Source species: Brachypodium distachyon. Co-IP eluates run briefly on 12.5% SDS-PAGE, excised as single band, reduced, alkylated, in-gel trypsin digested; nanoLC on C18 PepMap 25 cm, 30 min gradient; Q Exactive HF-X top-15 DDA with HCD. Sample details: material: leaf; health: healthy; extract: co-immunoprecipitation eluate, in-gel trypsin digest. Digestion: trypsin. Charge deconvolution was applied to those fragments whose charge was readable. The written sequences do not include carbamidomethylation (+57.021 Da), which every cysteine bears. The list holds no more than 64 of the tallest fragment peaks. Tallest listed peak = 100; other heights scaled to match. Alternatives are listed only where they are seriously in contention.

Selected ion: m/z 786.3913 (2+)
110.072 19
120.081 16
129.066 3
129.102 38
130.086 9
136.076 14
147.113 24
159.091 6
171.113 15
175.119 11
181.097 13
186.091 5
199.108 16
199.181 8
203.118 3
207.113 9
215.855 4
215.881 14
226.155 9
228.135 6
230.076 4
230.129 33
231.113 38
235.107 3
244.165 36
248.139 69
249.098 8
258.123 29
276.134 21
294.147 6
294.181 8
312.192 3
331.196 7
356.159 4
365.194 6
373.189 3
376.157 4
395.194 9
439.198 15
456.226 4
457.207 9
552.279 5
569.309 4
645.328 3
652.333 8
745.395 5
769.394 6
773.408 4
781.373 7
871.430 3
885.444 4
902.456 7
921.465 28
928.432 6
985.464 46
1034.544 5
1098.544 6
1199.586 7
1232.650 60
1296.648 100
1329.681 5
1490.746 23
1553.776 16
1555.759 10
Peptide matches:
* QFPTIGFEKETM[+15.9949]K - very high, 99%
Chemical formula: C71H110N16O22S; Theoretical neutral mass: 1570.7701 Da; Matched intensity: 62%; Backbone bonds with an ion: 10 of 12; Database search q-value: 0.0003; Protein's organism: Brachypodium distachyon; Precursor neutral mass: 1570.768 Da; Order not fixed by the main ion series: Q1-F2, K9-E10
Fragment matches:
m/z 147.113: y1
m/z 294.147: y2
m/z 395.194: y3
m/z 652.333: y5
m/z 781.373: y6
m/z 928.432: y7
m/z 985.464: y8
m/z 1098.544: y9
m/z 1199.586: y10
m/z 1296.648: y11
m/z 276.134: b2
m/z 373.189: b3
m/z 129.102: y1-H2O
m/z 130.086: y1-NH3
m/z 331.196: y3-CH4SO
m/z 921.465: y8-CH4SO
m/z 1034.544: y9-CH4SO
m/z 1232.650: y11-CH4SO
m/z 258.123: b2-H2O
m/z 356.159: b3-NH3
m/z 456.226: b4-H2O
m/z 457.207: b4-NH3
m/z 569.309: b5-H2O
m/z 248.139: a2
m/z 171.113: int IG
m/z 181.097: int PT-H2O
m/z 199.108: int PT
m/z 294.181: int PTI-H2O
m/z 312.192: int PTI
m/z 120.081: imm. F